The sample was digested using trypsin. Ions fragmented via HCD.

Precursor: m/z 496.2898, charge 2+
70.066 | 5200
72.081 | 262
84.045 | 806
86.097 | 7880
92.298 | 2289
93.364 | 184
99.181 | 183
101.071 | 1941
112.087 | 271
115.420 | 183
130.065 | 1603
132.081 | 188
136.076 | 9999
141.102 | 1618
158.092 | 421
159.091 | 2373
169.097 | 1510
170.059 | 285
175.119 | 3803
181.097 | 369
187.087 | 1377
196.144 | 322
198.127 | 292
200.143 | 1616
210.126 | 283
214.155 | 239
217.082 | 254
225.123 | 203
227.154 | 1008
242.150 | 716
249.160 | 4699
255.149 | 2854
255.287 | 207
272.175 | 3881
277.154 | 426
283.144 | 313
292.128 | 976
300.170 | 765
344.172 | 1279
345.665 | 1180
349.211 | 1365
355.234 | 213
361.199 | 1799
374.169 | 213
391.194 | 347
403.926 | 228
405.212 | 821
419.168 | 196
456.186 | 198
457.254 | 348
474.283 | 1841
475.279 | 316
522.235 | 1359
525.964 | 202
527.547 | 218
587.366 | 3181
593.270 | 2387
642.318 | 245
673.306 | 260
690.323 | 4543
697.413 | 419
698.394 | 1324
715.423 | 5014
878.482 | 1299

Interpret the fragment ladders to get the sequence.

Given a precursor m/z of 496.2898 and a charge of 2+, the neutral mass equals 990.565 Da.

y ions in order from the C-terminus, measured from water plus a proton (19.018):
y1 175.119: +156.101 = R
y2 361.199: +186.080 = W
y3 474.283: +113.084 = L/I
y4 587.366: +113.083 = L/I
y5 715.423: +128.057 = Q
y6 878.482: +163.059 = Y
Last y ion to whole peptide (MH+): 113.09 = L/I

b ladder from the N-terminus, baseline proton = 1.007:
b2 277.154: +276.147 = possibly L/I + Y
b3 405.212: +128.058 = Q

For the matched peptide, LYQLIWR, the calculated mass is 990.565 Da. The ladders do not distinguish L from I.

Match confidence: confident, 99%
Labelled peaks: {"y1": 175.119, "y2": 361.199, "y3": 474.283, "y4": 587.366, "y5": 715.423, "y6": 878.482, "b2": 277.154, "b3": 405.212, "y1-17": 158.092, "y2-17": 344.172, "y3-17": 457.254, "y5-17": 698.394, "a2": 249.160, "internal QL-28": 214.155, "internal QL": 242.150, "internal YQ": 292.128, "internal QLI": 355.234, "imm(Q-17)": 84.045, "imm(L/I)": 86.097, "imm(Q)": 101.071, "imm(R-17)": 112.087, "imm(Y)": 136.076, "imm(W)": 159.091}
Likely interfering peptide: WLPAMSER, 2+, precursor 495.25. Ions: b2 300.170, y3 391.194, y4 522.235, y5 593.270, y6 690.323